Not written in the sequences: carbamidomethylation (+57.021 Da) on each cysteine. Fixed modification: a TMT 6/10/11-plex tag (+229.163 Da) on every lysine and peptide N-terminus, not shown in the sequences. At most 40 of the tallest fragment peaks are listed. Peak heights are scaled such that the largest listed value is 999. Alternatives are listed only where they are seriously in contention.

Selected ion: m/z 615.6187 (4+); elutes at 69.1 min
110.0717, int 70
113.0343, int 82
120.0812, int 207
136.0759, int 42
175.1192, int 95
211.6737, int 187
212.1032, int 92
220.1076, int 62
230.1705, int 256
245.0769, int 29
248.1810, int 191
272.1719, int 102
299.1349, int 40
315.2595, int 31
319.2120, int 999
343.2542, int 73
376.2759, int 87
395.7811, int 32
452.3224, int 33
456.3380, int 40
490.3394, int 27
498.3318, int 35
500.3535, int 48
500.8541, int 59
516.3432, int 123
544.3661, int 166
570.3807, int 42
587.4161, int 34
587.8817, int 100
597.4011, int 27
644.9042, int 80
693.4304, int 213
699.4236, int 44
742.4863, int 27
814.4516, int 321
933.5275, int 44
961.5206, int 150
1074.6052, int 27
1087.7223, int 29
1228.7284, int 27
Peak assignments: {"y1+": 376.2759, "y3++": 395.7811, "y4++": 452.3224, "y6+": 1087.7223, "y6++": 544.3661, "y7++": 587.8817, "y8++": 644.9042, "y9++": 693.4304, "b1+": 343.2542, "b2+": 456.3380, "b3+": 570.3807, "b4+": 699.4236, "b5+": 814.4516, "b6+": 961.5206, "b7+": 1074.6052, "a1+": 315.2595, "a6+": 933.5275, "PNS internal": 299.1349, "imm(F)": 120.0812, "tag ion": 230.1705}
Putative peptide: LLNEDFIPNSPSLGKK
Certainty: 0.99
Modified residues: only the fixed ones | Calculated mass: 2458.4404 Da | Precursor mass error: +2.2 ppm | Neutral mass: 2458.446 Da | Stretches of unproven order: P11-S12, G14-K15

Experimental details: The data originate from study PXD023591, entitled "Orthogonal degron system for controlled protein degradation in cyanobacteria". Biological source: Synechococcus elongatus PCC 7942 = FACHB-805. Recorded for this sample: strain: PCC 7942; method: TMT labelling, nanoLC-MS/MS Q Exactive HF-X, HCD DDA; mixed conditions: uninduced, 2 h induced, 4 h induced degron system (3 replicates each). The proteins underwent trypsin digestion.